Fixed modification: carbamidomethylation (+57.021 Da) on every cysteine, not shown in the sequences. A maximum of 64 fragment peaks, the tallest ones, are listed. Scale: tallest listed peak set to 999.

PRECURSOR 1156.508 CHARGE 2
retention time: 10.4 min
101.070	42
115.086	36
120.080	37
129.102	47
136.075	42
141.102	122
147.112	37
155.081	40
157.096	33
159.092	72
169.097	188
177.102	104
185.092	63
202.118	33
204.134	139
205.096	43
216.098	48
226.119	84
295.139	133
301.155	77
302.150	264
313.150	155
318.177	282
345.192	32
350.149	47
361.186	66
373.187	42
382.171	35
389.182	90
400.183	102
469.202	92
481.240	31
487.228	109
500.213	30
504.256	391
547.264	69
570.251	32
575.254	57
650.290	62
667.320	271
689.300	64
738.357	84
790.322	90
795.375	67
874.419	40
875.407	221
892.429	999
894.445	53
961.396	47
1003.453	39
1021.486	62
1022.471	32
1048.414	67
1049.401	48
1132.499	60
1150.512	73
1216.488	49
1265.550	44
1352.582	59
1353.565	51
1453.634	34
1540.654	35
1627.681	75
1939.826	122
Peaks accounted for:
y8: 892.429
y4: 504.256
y3: 318.177
y5: 667.320
b3: 302.150
y8-NH3: 875.407
int. PA: 169.097
int. PSQ: 313.150
y2: 204.134
int. PSQ-H2O: 295.139
y18: 1939.826
int. PA-CO: 141.102
y4-NH3: 487.228
a2: 177.102
int. PSQS: 400.183
int. PGAY: 389.182
y6: 738.357
int. PGA: 226.119
y3-NH3: 301.155
y15: 1627.681
y10: 1150.512
imm W: 159.092
y7: 795.375
int. PGAYWN: 689.300
int. PS: 185.092
y5-NH3: 650.290
y10-H2O: 1132.499
y12: 1352.582
int. SQ: 216.098
y1-H2O: 129.102
int. YW: 350.149
y11: 1265.550
b2: 205.096
b4: 373.187
imm Y: 136.075
imm Q: 101.070
int. PG: 155.081
y9-H2O: 1003.453
imm F: 120.080
y1: 147.112
y14: 1540.654
y13: 1453.634
int. PS-CO: 157.096
a4: 345.192
int. PAPSQ: 481.240
Best match: GFPAPSQSSTSDEEPGAYWNGK
P(correct): 0.99
Competing matches: none
Formula: C101H142N26O37
Calculated mass: 2311.0029 Da

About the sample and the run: Proteolytic enzyme: trypsin. The data come from Orbitrap Fusion Lumos.